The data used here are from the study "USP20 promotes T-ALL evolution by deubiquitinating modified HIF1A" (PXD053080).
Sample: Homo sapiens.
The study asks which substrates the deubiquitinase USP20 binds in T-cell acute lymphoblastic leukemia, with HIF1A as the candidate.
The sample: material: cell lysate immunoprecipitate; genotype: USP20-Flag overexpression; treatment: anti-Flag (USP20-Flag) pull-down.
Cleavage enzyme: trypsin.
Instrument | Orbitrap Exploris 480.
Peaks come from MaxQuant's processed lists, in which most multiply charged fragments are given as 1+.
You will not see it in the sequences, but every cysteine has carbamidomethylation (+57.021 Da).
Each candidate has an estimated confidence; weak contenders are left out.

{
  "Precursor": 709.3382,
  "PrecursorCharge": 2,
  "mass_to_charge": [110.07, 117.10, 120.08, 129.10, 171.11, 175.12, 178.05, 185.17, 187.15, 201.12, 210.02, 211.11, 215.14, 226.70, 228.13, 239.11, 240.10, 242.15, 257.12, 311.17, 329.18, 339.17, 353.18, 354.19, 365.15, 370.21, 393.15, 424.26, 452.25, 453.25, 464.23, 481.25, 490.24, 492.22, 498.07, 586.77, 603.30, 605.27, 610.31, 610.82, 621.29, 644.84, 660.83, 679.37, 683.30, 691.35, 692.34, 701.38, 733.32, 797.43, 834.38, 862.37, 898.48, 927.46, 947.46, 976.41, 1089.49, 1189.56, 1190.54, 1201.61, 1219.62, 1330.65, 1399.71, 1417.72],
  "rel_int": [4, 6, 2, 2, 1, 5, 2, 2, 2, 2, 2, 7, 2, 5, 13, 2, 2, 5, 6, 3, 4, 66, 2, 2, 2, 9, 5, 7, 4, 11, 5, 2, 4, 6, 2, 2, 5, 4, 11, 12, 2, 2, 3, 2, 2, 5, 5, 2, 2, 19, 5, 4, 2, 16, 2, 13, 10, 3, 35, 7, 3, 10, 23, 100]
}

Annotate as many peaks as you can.
mz,ion
175.12,y1
490.24,y3
605.27,y4
733.32,y5
862.37,y6
976.41,y7
1089.49,y8
1190.54,y9
228.13,b2
329.18,b3
586.77,y9-H2O²⁺
211.11,b2-NH3
311.17,b3-H2O
424.26,b4-H2O

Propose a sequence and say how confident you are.
1. VQTLNEQDWER | near certain, 99%

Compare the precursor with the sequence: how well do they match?
The error is -1.1 ppm relative to the theoretical m/z of 709.3390.